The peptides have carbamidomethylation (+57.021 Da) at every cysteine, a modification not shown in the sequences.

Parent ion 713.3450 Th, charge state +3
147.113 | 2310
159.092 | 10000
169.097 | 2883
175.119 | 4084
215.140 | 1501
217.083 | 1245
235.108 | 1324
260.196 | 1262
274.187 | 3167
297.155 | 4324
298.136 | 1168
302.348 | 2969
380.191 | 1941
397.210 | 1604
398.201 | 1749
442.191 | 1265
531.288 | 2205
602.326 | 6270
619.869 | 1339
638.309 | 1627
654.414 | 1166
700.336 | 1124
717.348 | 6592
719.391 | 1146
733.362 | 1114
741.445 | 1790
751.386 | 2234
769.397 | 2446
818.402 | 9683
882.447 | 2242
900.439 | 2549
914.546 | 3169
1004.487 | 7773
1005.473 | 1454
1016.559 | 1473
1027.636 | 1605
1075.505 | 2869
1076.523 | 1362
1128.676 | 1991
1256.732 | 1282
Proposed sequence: SGPAETLLMYAWTDAQEVR (confidence 99%)
Theoretical neutral mass: 2137.0150 Da | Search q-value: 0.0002 | Stretches of unproven order: S1-E5, T6-L8, Q16-E17
Fragment ions: y1+ = 175.119, y2+ = 274.187, y4+ = 531.288, y5+ = 602.326, y6+ = 717.348, y7+ = 818.402, y8+ = 1004.487, y9+ = 1075.505, b5+ = 442.191, b8+ = 769.397, b9+ = 900.439, y6-NH3+ = 700.336, b7-H2O+ = 638.309, b8-H2O+ = 751.386, b9-H2O+ = 882.447, int(PA) = 169.097, int(TL) = 215.140, int(TD) = 217.083, int(YA) = 235.108, W immonium = 159.092

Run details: organism=Giardia duodenalis assemblage B. The sample: strain: WBC6; material: trophozoites; genotype: wild type (untransfected); medium: modified TYI-S-33. The proteins were cleaved with trypsin. Note that the data were acquired on Q Exactive HF with HCD fragmentation.